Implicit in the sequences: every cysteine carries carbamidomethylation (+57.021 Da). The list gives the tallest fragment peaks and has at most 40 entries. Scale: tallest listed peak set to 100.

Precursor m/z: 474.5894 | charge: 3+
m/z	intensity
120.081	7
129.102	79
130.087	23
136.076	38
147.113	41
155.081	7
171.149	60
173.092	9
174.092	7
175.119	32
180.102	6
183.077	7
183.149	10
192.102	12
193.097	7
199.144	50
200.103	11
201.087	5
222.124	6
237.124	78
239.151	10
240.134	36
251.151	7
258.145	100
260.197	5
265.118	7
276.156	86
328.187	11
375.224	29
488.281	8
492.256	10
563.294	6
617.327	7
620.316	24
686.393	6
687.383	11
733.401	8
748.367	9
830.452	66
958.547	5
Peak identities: {"y(1) +R": 175.119, "y(4) +GPY": 492.256, "y(5) +A": 563.294, "y(6) +G": 620.316, "y(7) +I": 733.401, "y(8) +P": 830.452, "y(9) +K": 958.547, "b(2) +TY": 265.118, "a(2)": 237.124, "immonium Y": 136.076}
Suggested sequence: TYAQKPIGAGPYR (near certain)
Molecular formula: C65H100N18O18; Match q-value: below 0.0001; From protein: Nickel/di-oligopepetide ABC transporter, substrate-binding protein (yntA, B4EXB5); Position in protein: 168-180; Precursor neutral mass: 1420.746 Da; Order not shown by the fragments: T1-Y2, A3-Q4, G10-Y12

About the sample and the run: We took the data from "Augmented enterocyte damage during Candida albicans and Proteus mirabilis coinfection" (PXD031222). The study's record names Candida albicans and Proteus mirabilis HI4320. Pellets were bead-beaten in SDS lysis buffer; supernatants were concentrated on C4 SPE. Proteins were reduced, alkylated, acetone-precipitated and digested with trypsin/LysC. Nano-LC on a 50 cm C18 column, positive ESI, Q Exactive HF data-dependent Top15 HCD, label-free. Conditions of this sample: strain: HI4320; medium: KBM cell culture medium; treatment: none (unconditioned medium); time: 5 h. The protease here was trypsin. Recorded on Q Exactive HF.